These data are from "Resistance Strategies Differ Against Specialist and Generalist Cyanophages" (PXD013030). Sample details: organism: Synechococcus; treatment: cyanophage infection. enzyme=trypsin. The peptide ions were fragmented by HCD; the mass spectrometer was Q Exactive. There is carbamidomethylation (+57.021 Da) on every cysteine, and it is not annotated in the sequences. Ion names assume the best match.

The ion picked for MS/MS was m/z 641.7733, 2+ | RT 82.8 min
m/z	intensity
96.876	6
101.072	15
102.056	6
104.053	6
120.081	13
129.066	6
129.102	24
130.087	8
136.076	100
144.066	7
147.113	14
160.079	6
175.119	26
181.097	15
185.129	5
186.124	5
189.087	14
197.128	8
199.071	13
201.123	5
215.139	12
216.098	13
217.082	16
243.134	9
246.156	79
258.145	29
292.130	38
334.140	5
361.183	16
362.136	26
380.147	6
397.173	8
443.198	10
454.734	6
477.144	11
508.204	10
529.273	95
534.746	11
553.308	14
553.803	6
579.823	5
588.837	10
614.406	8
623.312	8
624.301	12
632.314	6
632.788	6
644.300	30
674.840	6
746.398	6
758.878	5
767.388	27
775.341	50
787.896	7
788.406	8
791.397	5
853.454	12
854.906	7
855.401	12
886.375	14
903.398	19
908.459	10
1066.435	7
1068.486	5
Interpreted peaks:
175.119	y1 +R
246.156	y2 +A
361.183	y3 +N(deam)
529.273	y5 +PA
644.300	y6 +D
775.341	y7 +M
903.398	y8 +Q
217.082	b2 +DT
380.147	b3 +Y
508.204	b4 +Q
886.375	y8-NH3
443.198	y8-H2O 2+
199.071	b2-H2O
362.136	b3-H2O
189.087	a2
292.130	internal-YQ
101.072	imm Q
104.053	imm M
136.076	imm Y
Peptide candidates:
  DTYQMDPAN(deam)AR 99%
Modifications: deamidation on N9
Molecular formula: C52H79N15O21S
Bond coverage: 8 of 10
Measured neutral mass: 1281.532 Da